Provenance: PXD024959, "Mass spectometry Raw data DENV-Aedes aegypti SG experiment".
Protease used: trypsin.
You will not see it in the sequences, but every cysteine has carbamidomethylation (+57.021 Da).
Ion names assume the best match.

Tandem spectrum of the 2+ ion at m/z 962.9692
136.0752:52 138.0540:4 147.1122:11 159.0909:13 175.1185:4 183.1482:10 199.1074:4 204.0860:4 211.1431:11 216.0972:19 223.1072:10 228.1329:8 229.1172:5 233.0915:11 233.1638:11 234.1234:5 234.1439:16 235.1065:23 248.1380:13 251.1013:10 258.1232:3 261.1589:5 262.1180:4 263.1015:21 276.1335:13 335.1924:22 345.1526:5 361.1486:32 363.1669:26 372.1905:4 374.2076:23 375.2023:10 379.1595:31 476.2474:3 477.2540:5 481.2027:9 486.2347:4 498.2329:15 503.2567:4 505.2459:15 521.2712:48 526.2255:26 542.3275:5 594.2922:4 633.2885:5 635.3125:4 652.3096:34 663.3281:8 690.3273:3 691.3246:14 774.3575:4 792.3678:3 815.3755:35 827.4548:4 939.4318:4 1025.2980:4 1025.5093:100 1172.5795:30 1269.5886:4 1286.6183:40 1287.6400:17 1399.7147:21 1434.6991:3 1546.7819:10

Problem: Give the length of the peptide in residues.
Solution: Length: 15 residues.

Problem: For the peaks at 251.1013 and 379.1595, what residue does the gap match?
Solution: The separation is 128.0582, consistent with glutamine (Q) at residue mass 128.0586.

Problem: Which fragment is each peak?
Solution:
y1 147.1122
y2 234.1439
y3 335.1924
y4 521.2712
y5 652.3096
y6 815.3755
y8 1025.5093
y9 1172.5795
y10 1286.6183
y11 1399.7147
y12 1546.7819
b2 251.1013
b3 379.1595
b4 526.2255
y4-18 503.2567
y10-17 1269.5886
b2-18 233.0915
b3-18 361.1486
a2 223.1072
a4 498.2329
PI-28 internal 183.1482
PI internal 211.1431
SQ internal 216.0972
IN internal 228.1329
FI-28 internal 233.1638
NF-28 internal 234.1234
QF-28 internal 248.1380
FI internal 261.1589
NF internal 262.1180
QF internal 276.1335
SQF-18 internal 345.1526
SQF internal 363.1669
PIY internal 374.2076
FIN internal 375.2023
SQFI internal 476.2474
PIYM internal 505.2459
PIYMW internal 691.3246
PIYMWT internal 792.3678
immonium Y 136.0752
immonium W 159.0909

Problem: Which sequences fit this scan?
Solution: YSQFINFPIYMWTSK
Probability correct: 99%

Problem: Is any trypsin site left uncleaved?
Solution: It has none.

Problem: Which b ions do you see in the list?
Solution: b2, b3 and b4.

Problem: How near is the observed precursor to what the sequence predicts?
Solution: Calculation gives m/z 962.9687, hence an error of +0.5 ppm.